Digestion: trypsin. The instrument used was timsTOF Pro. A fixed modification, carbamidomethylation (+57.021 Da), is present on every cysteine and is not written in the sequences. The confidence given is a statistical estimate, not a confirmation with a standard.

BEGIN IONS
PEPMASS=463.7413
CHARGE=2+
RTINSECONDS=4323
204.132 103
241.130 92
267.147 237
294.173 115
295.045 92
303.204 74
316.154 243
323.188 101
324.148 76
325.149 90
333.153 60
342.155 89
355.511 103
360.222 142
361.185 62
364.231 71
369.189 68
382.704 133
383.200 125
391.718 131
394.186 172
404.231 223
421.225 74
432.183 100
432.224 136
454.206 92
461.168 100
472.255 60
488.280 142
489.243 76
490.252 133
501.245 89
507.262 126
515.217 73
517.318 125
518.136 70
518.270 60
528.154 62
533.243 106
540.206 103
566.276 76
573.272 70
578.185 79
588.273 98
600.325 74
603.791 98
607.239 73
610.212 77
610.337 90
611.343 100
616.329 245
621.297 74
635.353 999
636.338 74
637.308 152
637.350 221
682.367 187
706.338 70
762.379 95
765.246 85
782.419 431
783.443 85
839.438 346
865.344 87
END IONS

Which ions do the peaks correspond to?
204.132 y2 +GK, 303.204 y3 +V, 360.222 y4 +G, 488.280 y5 +Q, 635.353 y6 +F, 782.419 y7 +F, 391.718 y7++, 839.438 y8 +G, 383.200 y7-NH3++, 607.239 b6-NH3, 333.153 int(FQG), 432.224 int(FQGV)

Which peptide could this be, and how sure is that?
SGFFQGVGK 99%

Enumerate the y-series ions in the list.
y2, y3, y4, y5, y6, y7 and y8.

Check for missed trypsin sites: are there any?
Zero missed sites.